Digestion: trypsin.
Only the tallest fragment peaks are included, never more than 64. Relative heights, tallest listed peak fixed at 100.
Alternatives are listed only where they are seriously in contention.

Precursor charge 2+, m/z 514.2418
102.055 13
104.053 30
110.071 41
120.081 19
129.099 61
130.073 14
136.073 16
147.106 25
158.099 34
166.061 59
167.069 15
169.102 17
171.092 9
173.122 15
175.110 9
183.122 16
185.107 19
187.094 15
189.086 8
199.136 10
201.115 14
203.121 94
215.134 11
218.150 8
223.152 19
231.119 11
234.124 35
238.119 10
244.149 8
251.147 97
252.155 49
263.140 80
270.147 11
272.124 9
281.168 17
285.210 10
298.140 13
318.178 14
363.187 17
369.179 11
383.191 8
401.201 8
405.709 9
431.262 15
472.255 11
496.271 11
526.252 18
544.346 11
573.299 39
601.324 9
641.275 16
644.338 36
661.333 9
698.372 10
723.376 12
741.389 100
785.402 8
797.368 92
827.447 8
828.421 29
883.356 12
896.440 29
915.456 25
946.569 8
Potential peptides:
  MVGVDYSEK [very strong, 99%]
Mods: none | Theoretical neutral mass: 1026.4692 Da | Precursor mass error: -0.1 ppm | Explained intensity: 23% | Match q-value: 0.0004 | Measured neutral mass: 1026.469 Da | Residues whose order the peaks leave open: G3-V4, S7-K9
Annotated peaks: immonium E at 102.055, immonium M at 104.053, immonium Y at 136.073, a2 at 203.121, b2 at 231.119, int. GVD at 272.124, y3 at 363.187, y4 at 526.252, y5 at 641.275, y7 at 797.368, y8 at 896.440
Likely co-fragmented peptide: GEVSHDGSNLIINGK [z=3] - y3 at 318.178, y4 at 431.262, y5 at 544.346, b9 at 883.356